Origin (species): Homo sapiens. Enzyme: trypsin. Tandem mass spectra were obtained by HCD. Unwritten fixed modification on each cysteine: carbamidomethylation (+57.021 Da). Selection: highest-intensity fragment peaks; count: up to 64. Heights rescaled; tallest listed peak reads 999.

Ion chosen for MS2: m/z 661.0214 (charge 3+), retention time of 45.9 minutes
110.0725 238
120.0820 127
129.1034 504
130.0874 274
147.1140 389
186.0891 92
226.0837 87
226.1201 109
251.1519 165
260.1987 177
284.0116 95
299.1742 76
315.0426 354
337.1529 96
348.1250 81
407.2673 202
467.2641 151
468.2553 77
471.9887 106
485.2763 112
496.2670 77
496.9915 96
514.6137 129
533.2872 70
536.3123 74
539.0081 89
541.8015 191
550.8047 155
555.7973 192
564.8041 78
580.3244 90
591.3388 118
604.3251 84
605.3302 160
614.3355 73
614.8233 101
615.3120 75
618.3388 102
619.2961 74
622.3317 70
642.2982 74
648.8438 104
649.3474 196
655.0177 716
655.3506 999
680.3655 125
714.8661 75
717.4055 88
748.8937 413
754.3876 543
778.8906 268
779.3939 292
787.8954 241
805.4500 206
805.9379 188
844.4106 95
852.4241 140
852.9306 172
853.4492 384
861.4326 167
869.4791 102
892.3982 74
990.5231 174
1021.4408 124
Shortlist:
* ENKLHLQQHVSMEFLK [0.99]
Modifications: none
Elemental formula: C88H141N25O25S
Error: +8.7 ppm
Species: Homo sapiens
Precursor neutral mass: 1980.042 Da
Residues whose order the peaks leave open: E1-N2, K3-L4, L6-Q8, S11-M12
Fragment ions:
* 110.07 = Imm-H
* 120.08 = Imm-F
* 129.10 = y1-H2O
* 130.09 = y1-NH3
* 147.11 = y1
* 226.08 = b2-H2O
* 251.15 = LH internal
* 260.20 = y2
* 348.13 = SME internal
* 407.27 = y3
* 467.26 = b4-H2O
* 468.26 = b4-NH3
* 485.28 = b4
* 496.27 = b8++
* 536.31 = y4
* 555.80 = b9-H2O++
* 564.80 = b9++
* 604.33 = b5-H2O
* 605.33 = b10-H2O++
* 614.34 = b10++
* 614.82 = y10-H2O++
* 615.31 = y10-NH3++
* 622.33 = b5
* 648.84 = b11-H2O++
* 649.35 = y5-H2O
* 655.02 = precursor-H2O+++
* 655.35 = precursor-NH3+++
* 680.37 = y11++
* 714.87 = b12-NH3++
* 717.41 = b6-H2O
* 748.89 = y12++
* 754.39 = y6
* 778.89 = b13-H2O++
* 779.39 = b13-NH3++
* 787.90 = b13++
* 852.42 = b14-H2O++
* 852.93 = b14-NH3++
* 853.45 = y7
* 861.43 = b14++
* 869.48 = y14++
* 990.52 = y8